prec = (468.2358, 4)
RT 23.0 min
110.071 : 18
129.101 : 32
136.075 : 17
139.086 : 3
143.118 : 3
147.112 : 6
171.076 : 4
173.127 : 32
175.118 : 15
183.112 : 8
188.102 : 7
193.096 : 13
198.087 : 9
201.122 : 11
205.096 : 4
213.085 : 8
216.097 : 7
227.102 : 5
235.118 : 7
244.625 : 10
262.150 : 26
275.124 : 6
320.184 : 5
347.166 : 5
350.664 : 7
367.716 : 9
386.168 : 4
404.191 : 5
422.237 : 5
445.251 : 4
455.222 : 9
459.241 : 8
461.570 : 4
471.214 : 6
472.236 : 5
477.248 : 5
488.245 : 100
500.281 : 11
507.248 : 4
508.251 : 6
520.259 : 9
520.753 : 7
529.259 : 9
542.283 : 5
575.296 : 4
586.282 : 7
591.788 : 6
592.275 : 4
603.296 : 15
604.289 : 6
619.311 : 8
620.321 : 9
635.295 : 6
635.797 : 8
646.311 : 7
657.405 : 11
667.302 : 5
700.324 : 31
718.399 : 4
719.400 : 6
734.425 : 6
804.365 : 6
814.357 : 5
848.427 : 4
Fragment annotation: 175.118: y1; 262.150: y2; 488.245: y4; 244.625: y4++; 700.324: y6; 350.664: y6++; 814.357: y7; 646.311: y11++; 586.282: y15+++; 201.122: b2; 461.570: b12+++; 471.214: y4-NH3; 183.112: b2-H2O; 520.259: b9-NH3++; 173.127: a2; 213.085: internal-PD; 227.102: internal-PE; 235.118: internal-HP; 275.124: internal-HH; 455.222: internal-PDKN; 667.302: internal-PDKNPD; 110.071: H immonium
Sequences that fit:
#1 LSLQHHPDKNPDPESR 99%
PTMs: none
Calculated mass: 1868.9129 Da
Error: +0.6 ppm
Matched intensity: 52%
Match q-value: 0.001
Neutral mass: 1868.914 Da

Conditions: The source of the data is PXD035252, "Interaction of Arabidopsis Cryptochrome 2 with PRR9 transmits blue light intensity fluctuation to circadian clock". Species of origin: Arabidopsis thaliana. Sample details: genotype: PRR9:PRR9-GFP transgenic; material: seedlings; treatment: blue light 40 µmol m-2 s-1; time: 5 h blue light from ZT0 (ZT5); medium: MS medium with 3% sucrose; extract: GFP-Trap immunoprecipitation of PRR9-GFP, on-bead trypsin digest. Protease used: trypsin. Recorded with HCD fragmentation (instrument: Orbitrap Fusion Lumos).